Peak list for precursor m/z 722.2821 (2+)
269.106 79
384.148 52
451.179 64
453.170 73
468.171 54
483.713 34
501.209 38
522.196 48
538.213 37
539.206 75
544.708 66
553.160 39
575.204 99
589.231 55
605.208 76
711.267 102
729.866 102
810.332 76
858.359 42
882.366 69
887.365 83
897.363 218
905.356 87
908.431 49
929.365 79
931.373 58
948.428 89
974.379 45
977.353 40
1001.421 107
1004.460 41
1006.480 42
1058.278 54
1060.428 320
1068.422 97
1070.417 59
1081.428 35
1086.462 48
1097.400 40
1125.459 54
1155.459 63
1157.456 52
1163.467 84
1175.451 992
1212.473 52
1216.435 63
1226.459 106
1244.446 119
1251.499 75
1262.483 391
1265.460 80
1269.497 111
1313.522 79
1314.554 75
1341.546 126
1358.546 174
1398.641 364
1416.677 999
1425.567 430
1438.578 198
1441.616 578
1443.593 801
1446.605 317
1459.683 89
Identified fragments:
539.206 → b6
810.332 → b8
897.363 → b9
905.356 → y7
1060.428 → b10
1068.422 → y8
1155.459 → y9
1175.451 → b11
1212.473 → y10
1262.483 → b12
1269.497 → y11
Match: SSGGSYRDSYDSY (confidence 0.99)
Monoisotopic mass: 1442.5586 Da | Bonds covered: 10 of 12 | Source protein: Cold-inducible RNA-binding protein (CIRBP, Q14011) | Protein positions: 155-167 | Order not shown by the fragments: R7-D8

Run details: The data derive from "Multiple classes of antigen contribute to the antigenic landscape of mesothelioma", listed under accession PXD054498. The sample material stems from Homo sapiens. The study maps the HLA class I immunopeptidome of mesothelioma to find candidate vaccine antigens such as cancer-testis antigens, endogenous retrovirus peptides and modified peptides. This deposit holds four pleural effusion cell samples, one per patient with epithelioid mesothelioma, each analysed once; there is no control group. A protease was not used on the sample before the peptides were measured. The instrument was Bruker Daltonics timsTOF series.